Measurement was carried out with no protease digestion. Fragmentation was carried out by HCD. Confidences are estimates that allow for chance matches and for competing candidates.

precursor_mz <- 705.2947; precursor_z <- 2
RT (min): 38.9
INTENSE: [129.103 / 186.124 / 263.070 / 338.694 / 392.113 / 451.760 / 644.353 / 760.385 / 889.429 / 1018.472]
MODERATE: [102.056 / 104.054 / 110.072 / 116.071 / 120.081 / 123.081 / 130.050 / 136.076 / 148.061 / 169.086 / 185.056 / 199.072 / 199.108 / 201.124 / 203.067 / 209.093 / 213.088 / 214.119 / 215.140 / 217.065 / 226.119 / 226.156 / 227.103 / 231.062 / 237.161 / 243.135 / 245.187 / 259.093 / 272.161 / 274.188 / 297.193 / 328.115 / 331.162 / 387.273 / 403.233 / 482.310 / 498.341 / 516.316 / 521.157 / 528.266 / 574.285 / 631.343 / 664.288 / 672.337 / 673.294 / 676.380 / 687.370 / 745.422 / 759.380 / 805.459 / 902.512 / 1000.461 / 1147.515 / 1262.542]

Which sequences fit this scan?
M(+15.99)DEEEEDEIRV
Match confidence: confident

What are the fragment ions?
[(102.056, "immonium E"), (104.054, "immonium M"), (199.072, "b2-CH4SO"), (263.070, "b2"), (274.188, "y2"), (328.115, "b3-CH4SO"), (387.273, "y3"), (392.113, "b3"), (516.316, "y4"), (521.157, "b4"), (631.343, "y5"), (673.294, "precursor-CH4SO²⁺"), (760.385, "y6"), (889.429, "y7"), (1000.461, "y8-H2O"), (1018.472, "y8"), (1147.515, "y9"), (1262.542, "y10")]

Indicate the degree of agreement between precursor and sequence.
Calc. m/z 705.2905, error +6.0 ppm.

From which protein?
Cdc42 effector protein 4 (Cdc42ep4, Q9JM96), residues 339 to 349.